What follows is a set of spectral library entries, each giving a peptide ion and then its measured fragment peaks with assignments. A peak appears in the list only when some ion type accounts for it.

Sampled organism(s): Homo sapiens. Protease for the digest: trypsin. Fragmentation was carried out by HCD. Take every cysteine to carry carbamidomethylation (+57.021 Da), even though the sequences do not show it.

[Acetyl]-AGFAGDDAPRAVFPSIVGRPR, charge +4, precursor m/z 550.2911
120.081 34 Imm-F
143.082 11 a(2)
153.066 14 b(2)-H2O
171.077 27 b(2)
177.103 7 int. GF-CO
191.118 6 int. FA-CO
205.098 4 int. GF
219.114 6 int. FA
290.151 4 a(3)
300.135 4 b(3)-H2O
318.145 9 b(3)
441.270 5 y(8)^2
485.294 5 y(4)
508.305 12 y(14)^3
546.644 9 y(15)^3
567.339 3 y(5)-NH3
584.360 4 y(5)
584.986 4 y(16)^3
603.996 67 y(17)^3
627.675 100 y(18)^3
676.698 29 y(19)^3
695.704 26 y(20)^3
717.922 4 y(13)-NH3^2
881.536 6 y(8)
896.982 3 y(17)-NH3^2
905.484 7 y(17)^2
932.485 4 y(18)-NH3^2
Posterior probability: 0.99